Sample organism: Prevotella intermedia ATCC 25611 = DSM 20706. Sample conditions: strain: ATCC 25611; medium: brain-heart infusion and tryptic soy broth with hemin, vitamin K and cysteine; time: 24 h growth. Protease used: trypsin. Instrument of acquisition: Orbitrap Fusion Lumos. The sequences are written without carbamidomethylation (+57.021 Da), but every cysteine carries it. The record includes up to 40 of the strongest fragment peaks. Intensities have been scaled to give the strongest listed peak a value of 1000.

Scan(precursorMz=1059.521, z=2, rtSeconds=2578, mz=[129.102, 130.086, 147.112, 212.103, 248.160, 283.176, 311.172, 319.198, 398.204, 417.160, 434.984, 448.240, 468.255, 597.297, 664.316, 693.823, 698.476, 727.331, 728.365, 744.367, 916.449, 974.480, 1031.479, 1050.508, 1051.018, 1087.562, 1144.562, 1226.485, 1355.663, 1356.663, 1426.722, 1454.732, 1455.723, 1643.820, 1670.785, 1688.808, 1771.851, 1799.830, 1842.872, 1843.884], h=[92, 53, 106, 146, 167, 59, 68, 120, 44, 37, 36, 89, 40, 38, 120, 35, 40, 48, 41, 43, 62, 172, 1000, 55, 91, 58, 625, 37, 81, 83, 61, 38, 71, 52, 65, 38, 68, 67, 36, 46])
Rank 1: [Delta:H(2)C(2)]-RGVEEFTADIPNVSEEATK, 0.75
Observed mass: 2117.027 Da
Peak labels:
147.112: y1
248.160: y2
319.198: y3
448.240: y4
664.316: y6
974.480: y9
1087.562: y10
468.255: b4
597.297: b5
744.367: b6
916.449: b8
1031.479: b9
1144.562: b10
1355.663: b12
1454.732: b13
1670.785: b15
1799.830: b16
129.102: y1-H2O
130.086: y1-NH3
1356.663: y13-H2O
727.331: b6-NH3
1426.722: a13
1771.851: a16
1050.508: precursor-H2O 2+
1051.018: precursor-NH3 2+
212.103: PN internal
311.172: PNV internal
398.204: PNVS internal
417.160: SEEA internal